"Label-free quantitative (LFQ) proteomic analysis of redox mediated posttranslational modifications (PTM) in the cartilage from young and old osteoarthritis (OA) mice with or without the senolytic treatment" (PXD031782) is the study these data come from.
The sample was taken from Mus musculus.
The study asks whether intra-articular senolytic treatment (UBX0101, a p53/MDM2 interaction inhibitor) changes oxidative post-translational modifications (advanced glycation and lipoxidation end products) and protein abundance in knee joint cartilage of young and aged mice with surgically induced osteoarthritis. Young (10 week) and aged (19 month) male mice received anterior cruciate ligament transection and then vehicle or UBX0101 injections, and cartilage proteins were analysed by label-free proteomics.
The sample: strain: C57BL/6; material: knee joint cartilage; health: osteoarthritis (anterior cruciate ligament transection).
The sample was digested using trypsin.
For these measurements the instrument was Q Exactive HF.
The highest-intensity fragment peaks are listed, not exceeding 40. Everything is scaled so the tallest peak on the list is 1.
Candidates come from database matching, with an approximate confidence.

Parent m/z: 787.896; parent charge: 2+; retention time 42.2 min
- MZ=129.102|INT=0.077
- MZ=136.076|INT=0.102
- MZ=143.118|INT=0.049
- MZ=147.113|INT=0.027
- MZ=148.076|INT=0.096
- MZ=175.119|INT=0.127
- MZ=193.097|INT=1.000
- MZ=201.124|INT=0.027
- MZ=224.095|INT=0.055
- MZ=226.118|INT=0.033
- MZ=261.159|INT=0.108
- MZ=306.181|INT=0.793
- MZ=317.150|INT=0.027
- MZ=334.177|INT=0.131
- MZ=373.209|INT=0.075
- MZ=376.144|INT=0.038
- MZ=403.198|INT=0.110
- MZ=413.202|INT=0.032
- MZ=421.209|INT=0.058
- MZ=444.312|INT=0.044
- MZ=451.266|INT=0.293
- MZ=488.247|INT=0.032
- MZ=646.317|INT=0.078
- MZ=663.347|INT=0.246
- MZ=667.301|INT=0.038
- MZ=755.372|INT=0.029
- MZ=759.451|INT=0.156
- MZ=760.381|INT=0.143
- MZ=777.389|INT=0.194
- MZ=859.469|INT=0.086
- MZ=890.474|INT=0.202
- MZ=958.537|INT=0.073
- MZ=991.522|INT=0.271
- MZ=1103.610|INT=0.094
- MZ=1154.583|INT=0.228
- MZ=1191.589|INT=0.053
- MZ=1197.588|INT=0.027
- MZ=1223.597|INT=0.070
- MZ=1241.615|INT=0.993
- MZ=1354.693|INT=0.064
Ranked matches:
* (+57.02)-YLSYTLNPDYIR, medium
Neutral mass: 1573.777 Da
Peak annotations:
Imm-Y	136.076
y1	175.119
a1	193.097
int(LS)	201.124
a2	306.181
b2	334.177
b3-18	403.198
b3	421.209
y3	451.266
y5-17	646.317
y5	663.347
y6	777.389
y7	890.474
y8	991.522
y9	1154.583
y10-18	1223.597
y10	1241.615
y11	1354.693